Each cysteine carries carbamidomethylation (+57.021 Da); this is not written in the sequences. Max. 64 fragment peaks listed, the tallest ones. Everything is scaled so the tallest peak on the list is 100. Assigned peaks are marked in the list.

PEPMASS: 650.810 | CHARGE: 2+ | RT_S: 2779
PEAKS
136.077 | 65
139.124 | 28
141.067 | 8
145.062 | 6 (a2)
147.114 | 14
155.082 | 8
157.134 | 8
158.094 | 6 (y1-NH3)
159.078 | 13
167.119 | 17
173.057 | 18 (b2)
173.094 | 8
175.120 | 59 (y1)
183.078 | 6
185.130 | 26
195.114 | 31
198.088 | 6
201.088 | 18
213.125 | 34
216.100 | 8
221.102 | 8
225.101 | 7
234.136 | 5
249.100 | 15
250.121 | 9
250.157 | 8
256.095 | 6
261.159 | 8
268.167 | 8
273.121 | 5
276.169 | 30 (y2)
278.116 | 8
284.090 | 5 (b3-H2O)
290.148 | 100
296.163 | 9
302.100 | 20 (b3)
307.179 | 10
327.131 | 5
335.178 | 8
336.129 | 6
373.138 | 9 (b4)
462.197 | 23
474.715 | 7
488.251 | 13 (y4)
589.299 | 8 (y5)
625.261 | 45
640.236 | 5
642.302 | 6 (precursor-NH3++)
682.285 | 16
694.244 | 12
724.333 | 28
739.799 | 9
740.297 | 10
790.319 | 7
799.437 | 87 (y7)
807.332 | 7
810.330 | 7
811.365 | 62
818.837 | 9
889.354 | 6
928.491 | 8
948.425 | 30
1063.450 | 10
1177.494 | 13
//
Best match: GDEAEPLTPDTR (99%)
Cleavages seen: 8 of 11; Protein: Uncharacterized protein (A0A8R1WLM5); Stretches of unproven order: G1-D2, P6-L7, P9-D10

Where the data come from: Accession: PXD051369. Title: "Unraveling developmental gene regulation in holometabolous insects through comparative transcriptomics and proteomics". Sample from Bombyx mori. Experimental condition: material: whole animal; time: egg, freshly laid (white); stage: egg. The digestion used trypsin. MS2 spectra: HCD, acquired on Orbitrap Exploris 480.